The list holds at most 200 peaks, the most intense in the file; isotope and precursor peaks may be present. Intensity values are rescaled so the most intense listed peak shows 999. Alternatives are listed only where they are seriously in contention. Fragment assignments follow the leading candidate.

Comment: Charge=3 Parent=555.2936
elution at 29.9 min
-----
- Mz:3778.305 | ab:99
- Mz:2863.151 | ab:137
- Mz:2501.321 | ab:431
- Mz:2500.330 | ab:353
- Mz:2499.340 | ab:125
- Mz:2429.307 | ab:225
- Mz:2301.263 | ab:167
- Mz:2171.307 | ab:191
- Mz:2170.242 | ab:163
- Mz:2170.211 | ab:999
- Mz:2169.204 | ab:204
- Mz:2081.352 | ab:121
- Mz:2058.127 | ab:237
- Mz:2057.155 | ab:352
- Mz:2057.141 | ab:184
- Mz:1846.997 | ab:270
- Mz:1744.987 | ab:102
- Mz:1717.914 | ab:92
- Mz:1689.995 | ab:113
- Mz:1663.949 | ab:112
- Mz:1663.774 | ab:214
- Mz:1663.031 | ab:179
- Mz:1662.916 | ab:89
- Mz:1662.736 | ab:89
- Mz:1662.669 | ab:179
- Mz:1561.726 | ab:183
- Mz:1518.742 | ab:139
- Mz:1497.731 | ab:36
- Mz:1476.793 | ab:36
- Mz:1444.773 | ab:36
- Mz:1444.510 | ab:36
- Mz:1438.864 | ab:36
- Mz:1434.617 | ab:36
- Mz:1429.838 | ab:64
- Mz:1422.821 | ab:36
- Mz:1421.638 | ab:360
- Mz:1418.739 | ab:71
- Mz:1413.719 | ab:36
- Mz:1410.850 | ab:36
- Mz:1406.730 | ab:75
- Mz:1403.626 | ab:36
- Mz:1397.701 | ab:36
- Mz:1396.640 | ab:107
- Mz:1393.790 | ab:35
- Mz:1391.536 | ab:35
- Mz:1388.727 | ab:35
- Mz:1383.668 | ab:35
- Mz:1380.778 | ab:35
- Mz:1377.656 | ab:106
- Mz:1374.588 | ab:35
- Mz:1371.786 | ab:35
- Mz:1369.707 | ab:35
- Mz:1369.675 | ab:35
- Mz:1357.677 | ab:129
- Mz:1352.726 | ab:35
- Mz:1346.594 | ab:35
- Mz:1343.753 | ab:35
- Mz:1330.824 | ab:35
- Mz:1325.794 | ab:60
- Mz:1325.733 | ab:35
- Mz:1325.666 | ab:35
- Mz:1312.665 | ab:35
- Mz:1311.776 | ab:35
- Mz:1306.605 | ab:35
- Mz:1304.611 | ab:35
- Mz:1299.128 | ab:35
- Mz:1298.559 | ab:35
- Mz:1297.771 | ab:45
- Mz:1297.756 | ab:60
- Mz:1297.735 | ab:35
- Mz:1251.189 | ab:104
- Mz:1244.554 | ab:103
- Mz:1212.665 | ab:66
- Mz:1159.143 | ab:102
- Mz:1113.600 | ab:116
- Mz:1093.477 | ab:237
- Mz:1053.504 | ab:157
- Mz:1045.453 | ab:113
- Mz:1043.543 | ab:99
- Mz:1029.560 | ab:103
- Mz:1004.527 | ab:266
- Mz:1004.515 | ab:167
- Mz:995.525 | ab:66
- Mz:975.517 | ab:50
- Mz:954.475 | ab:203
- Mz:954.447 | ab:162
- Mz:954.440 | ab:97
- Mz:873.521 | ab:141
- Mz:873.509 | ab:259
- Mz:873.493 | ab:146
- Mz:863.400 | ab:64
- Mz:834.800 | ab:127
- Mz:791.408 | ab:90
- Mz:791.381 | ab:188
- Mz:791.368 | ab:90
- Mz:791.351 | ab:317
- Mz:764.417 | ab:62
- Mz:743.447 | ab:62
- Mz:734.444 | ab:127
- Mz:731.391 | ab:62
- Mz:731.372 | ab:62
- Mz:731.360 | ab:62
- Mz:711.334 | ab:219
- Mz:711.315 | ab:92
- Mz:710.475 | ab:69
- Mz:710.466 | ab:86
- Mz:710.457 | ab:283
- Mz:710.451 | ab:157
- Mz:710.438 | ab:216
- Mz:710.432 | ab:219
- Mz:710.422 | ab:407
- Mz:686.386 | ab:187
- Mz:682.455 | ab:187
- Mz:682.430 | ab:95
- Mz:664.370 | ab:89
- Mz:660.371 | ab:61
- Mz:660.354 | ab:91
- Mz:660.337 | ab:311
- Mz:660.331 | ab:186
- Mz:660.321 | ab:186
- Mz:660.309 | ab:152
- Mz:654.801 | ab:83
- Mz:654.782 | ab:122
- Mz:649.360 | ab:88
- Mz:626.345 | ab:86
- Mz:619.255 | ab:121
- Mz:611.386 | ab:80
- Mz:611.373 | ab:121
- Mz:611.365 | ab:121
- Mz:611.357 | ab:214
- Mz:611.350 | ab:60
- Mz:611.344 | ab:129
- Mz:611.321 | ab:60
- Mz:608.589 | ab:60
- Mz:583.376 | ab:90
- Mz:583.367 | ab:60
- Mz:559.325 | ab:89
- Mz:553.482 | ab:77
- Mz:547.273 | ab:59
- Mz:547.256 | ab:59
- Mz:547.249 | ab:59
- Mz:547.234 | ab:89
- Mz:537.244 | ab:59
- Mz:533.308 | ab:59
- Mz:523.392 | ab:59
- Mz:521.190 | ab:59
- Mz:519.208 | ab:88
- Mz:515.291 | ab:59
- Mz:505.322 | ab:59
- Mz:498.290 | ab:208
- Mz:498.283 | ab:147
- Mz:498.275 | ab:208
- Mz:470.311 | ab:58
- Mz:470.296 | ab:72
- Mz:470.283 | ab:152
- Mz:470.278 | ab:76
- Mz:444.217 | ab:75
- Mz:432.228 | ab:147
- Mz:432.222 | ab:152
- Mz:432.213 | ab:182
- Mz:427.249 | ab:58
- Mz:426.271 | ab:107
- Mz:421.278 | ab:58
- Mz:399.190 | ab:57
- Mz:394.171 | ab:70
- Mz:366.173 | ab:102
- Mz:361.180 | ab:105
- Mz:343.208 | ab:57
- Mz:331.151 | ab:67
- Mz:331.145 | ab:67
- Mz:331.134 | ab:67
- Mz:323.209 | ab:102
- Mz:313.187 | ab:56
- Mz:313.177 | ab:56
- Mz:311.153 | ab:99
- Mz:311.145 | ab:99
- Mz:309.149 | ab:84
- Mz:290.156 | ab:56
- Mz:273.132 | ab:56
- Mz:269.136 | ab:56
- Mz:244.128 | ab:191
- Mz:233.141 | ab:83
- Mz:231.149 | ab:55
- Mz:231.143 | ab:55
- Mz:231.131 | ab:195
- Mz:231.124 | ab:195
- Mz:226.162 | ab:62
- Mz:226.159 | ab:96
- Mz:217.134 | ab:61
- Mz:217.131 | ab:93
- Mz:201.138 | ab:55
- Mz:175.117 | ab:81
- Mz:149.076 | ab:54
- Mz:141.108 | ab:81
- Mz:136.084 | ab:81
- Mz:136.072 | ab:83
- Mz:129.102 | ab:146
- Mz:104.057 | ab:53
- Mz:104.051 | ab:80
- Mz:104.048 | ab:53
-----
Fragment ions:
175.117 → y1 +R
361.180 → y3 +AD
432.222 → y4 +A
547.234 → y5 +D
660.331 → y6 +I
791.368 → y7 +M
954.440 → y8 +Y
1053.504 → y9 +V
427.249 → b4
498.275 → b5 +A
611.365 → b6 +I
710.432 → b7 +V
873.493 → b8 +Y
1004.527 → b9 +M
559.325 → b10^2 +I
1357.677 → b13-17
470.283 → a5
583.367 → a6
682.430 → a7
104.051 → immonium M
ID: RGVNAIVYMIDAADR
Match confidence: probable, 90%
Mass error: +4.7 ppm
Intensity explained: 11%
Protein match: ADP-ribosylation factor-like protein 8B (ARL8B, Q9NVJ2)
Precursor neutral mass: 1662.859 Da
Order not shown by the fragments: R1-N4, A13-D14

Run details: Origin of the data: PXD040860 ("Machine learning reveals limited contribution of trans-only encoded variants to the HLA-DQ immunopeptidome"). The sample analysed here came from Homo sapiens. The sample: run type: fraction series; strain: IHW09013; material: HLA-homozygous B lymphoblastoid cells; medium: RPMI with 15% fetal bovine serum and sodium pyruvate; extract: HLA-DQ-bound peptides (SPVL3 antibody affinity eluate); fraction: RP-HPLC fraction 26. Peptides analyzed as is, no protease digest. Instrument of acquisition: TripleTOF 5600.